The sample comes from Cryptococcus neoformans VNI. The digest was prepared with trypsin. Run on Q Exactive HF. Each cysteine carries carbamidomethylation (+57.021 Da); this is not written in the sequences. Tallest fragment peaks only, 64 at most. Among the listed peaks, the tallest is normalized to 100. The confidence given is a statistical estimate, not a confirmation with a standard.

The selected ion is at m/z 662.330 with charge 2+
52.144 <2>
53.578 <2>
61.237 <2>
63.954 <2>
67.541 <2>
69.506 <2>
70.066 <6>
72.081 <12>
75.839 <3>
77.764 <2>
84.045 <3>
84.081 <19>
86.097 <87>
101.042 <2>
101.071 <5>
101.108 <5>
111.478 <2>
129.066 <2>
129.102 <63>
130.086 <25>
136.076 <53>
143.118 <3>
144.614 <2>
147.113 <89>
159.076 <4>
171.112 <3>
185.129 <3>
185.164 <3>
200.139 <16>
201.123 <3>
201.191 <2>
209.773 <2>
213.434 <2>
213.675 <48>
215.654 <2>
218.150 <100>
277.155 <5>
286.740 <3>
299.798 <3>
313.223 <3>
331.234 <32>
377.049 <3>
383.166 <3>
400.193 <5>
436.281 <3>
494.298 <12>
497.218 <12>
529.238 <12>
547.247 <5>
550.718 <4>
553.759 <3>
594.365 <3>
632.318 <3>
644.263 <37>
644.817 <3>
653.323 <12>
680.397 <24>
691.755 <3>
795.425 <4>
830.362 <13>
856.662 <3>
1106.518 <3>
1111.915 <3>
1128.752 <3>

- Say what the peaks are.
  y1 +K at 147.113, y2 +A at 218.150, y3 +L at 331.234, y4 +Y at 494.298, y6 +SV at 680.397, y7 +D at 795.425, b3 +(+42.01)-SNR at 400.193, b4 +E at 529.238, b5 +D at 644.263, b7 +SV at 830.362, b8^2+ +Y at 497.218, b9 +L at 1106.518, b9^2+ at 553.759, y1-H2O at 129.102, y1-NH3 at 130.086, y2-H2O at 200.139, y2-NH3 at 201.123, y3-H2O at 313.223, b3-NH3 at 383.166, prec-H2O^2+ at 653.323, int LA at 185.129, int YL at 277.155, immonium V at 72.081, immonium E-H2O at 84.045, immonium K-NH3 at 84.081, immonium L/I at 86.097, immonium K at 101.108, immonium Y at 136.076

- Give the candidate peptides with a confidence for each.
  (+42.01)-SNREDSVYLAK, probability 99%

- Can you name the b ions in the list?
  b3, b4, b5, b7, b8 and b9.